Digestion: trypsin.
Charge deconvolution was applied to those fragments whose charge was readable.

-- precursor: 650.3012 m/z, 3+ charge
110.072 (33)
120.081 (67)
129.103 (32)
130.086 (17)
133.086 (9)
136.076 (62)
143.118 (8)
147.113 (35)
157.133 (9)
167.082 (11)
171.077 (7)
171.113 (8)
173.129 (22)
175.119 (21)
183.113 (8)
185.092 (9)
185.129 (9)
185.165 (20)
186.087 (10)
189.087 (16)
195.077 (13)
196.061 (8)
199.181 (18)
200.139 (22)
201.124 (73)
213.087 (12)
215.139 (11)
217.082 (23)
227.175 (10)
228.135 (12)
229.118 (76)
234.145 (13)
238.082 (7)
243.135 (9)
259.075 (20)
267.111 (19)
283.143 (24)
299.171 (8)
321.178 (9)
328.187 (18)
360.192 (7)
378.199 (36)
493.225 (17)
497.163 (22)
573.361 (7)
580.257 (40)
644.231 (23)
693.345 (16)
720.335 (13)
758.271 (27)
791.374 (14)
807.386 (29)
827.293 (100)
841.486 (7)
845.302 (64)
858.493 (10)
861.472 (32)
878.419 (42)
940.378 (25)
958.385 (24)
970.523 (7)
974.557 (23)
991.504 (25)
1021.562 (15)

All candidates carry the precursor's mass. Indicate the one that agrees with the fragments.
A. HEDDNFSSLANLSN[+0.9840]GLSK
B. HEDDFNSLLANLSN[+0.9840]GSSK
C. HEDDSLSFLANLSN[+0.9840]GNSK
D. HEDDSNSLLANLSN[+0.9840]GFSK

Which one? B, HEDDFNSLLANLSN[+0.9840]GSSK. Matching the b and y ions to the spectrum gives 6 for A, 16 for B, 4 for C and 4 for D.

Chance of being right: 0.99
Explained peaks: {"110.072": "imm. H", "120.081": "imm. F", "129.103": "y1-H2O", "130.086": "y1-NH3", "147.113": "y1", "157.133": "LA-CO internal", "173.129": "SL-CO internal", "183.113": "SL-H2O internal", "185.129": "LA internal", "186.087": "AN internal", "199.181": "LL-CO internal", "200.139": "NL-CO internal", "201.124": "SL internal", "227.175": "LL internal", "228.135": "NL internal", "234.145": "y2", "267.111": "b2", "299.171": "LAN internal", "321.178": "y3", "360.192": "y4-H2O", "378.199": "y4", "493.225": "y5", "497.163": "b4", "580.257": "y6", "644.231": "b5", "693.345": "y7", "720.335": "b13-NH3++", "758.271": "b6", "807.386": "y8", "827.293": "b7-H2O", "845.302": "b7", "878.419": "y9", "940.378": "b8-H2O", "958.385": "b8", "991.504": "y10"}